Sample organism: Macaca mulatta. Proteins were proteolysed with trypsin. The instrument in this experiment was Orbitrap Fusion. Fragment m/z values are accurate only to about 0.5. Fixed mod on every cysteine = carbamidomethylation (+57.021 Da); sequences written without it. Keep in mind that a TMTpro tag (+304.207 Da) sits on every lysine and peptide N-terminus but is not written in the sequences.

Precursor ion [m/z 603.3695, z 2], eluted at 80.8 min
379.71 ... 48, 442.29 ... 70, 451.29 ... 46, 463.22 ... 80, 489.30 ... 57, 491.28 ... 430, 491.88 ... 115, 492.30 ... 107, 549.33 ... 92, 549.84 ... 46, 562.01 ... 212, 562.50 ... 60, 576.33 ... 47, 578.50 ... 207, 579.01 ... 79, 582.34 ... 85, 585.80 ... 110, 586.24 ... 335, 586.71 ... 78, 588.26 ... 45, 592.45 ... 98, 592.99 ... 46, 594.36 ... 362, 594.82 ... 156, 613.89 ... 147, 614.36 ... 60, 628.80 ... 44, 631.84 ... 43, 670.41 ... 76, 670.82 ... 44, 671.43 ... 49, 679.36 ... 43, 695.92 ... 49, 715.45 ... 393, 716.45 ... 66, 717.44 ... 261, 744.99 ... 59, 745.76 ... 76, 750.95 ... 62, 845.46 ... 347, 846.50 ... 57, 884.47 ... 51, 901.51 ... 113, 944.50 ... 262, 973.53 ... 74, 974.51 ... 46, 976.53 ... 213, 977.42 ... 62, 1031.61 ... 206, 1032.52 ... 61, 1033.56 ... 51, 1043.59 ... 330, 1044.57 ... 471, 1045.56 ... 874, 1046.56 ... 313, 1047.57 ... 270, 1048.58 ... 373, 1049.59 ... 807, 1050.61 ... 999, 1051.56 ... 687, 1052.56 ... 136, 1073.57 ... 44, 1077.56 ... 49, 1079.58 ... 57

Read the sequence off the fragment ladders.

Neutral mass 1204.724 Da (precursor m/z 603.3695, 2+).

Stepping through the b ions from the N-terminus, beginning from a proton (1.007):
b1 491.28: +490.27 = W with the terminal +304.21
b3 717.44: +226.16 = possibly E + P, or L/I + L/I
b4 845.46: +128.02 = Q
b5 944.50: +99.04 = V
b6 1031.61: +87.11 = S
MH+ - H2O - last b ion: 156.11 = R

Combined: W<gap 226.16>QVSR. These steps give only the mass of each gap.

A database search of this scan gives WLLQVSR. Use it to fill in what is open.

226.16 Da is LL, whose residues add up to 226.168.
The whole peptide comes to 1204.725 Da, against 1204.724 measured.

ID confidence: high, 90%
Fragment assignments: 463.22 a(1), 489.30 y(4), 491.28 b(1), 576.33 a(2), 594.36 parent-H2O²⁺, 715.45 y(6), 716.45 y(6) 13C, 717.44 b(3), 845.46 b(4), 846.50 b(4) 13C, 944.50 b(5), 1031.61 b(6), 1032.52 b(6) 13C